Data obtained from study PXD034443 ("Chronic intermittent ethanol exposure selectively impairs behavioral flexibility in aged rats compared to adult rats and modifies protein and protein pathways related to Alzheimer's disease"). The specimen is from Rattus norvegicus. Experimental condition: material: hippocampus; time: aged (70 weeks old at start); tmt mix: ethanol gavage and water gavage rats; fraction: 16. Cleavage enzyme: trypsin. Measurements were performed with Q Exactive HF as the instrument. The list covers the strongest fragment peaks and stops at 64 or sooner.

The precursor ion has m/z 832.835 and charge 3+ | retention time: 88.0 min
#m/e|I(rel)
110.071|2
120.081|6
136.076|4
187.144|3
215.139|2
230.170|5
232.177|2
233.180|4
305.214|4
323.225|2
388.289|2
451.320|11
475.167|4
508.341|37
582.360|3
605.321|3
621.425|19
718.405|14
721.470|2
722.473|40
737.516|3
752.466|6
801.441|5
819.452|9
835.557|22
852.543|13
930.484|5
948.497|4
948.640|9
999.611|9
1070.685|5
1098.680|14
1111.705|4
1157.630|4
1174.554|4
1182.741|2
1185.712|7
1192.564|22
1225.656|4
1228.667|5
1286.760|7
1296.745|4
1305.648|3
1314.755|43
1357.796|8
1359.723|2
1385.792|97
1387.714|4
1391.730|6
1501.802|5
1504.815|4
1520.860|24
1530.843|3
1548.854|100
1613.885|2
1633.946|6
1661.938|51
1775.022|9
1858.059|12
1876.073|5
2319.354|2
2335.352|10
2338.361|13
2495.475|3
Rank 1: (tmtpro)-K(tmtpro)DFVSEAYLITLGK(tmtpro), 55%; or (tmtpro)-K(tmtpro)DFVSEAYLLTLGK(tmtpro), 45%
Neutral mass: 2495.483 Da
Matched peaks, taking the likeliest candidate: y1 = 451.320; y2 = 508.341; y3 = 621.425; y4 = 722.473; y5 = 835.557; y6 = 948.640; y7 = 1111.705; y8 = 1182.741; b1 = 737.516; b2 = 852.543; b3 = 999.611; b4 = 1098.680; b5 = 1185.712; b6 = 1314.755; b7 = 1385.792; b8 = 1548.854; b9 = 1661.938; b10 = 1775.022; b11 = 1876.073; b6-H2O = 1296.745; b8-H2O = 1530.843; b11-H2O = 1858.059; a4 = 1070.685; a6 = 1286.760; a7 = 1357.796; a8 = 1520.860; a9 = 1633.946; internal-IT-CO = 187.144; internal-IT = 215.139; F immonium = 120.081; Y immonium = 136.076; cleaved tag = 305.214